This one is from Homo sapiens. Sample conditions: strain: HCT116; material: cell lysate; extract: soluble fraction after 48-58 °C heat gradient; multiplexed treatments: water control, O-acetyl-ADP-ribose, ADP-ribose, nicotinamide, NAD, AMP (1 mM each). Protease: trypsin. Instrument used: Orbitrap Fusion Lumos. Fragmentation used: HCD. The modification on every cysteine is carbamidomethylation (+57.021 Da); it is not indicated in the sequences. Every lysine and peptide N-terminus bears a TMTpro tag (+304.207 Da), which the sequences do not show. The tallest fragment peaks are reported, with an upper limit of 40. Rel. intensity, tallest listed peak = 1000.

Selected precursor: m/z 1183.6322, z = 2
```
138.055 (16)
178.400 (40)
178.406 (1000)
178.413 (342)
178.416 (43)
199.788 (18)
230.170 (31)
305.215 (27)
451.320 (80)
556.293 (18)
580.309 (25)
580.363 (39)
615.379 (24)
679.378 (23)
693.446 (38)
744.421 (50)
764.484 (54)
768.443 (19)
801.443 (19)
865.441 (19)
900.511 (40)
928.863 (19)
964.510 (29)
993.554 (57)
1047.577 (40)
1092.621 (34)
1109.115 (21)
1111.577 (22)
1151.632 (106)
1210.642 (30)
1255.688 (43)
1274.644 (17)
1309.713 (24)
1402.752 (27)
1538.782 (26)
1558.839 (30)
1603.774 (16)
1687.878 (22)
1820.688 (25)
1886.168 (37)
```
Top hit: M(+15.99)QVEGVFYVNDALEK
P(correct): 99%
Theoretical neutral mass: 2365.2485 Da
Precursor mass error: +0.6 ppm
Bond coverage: 12 of 14
Protein: RNA-splicing ligase RtcB homolog (RTCB, Q9Y3I0)
Taxon: Homo sapiens
Order not fixed by the main ion series: M1-Q2, N10-D11
Identified fragments: y1 at 451.320, y2 at 580.363, y3 at 693.446, y4 at 764.484, y6 at 993.554, y7 at 1092.621, y8 at 1255.688, y9 at 1402.752, y11 at 1558.839, y12 at 1687.878, b2 at 580.309, b3 at 679.378, b5 at 865.441, b6 at 964.510, b7 at 1111.577, b8 at 1274.644, b3-64 at 615.379, b4-64 at 744.421, b5-64 at 801.443, b6-64 at 900.511, b7-64 at 1047.577, b8-64 at 1210.642, b9-64 at 1309.713, b11-64 at 1538.782, prec-64^2+ at 1151.632, intact tag at 305.215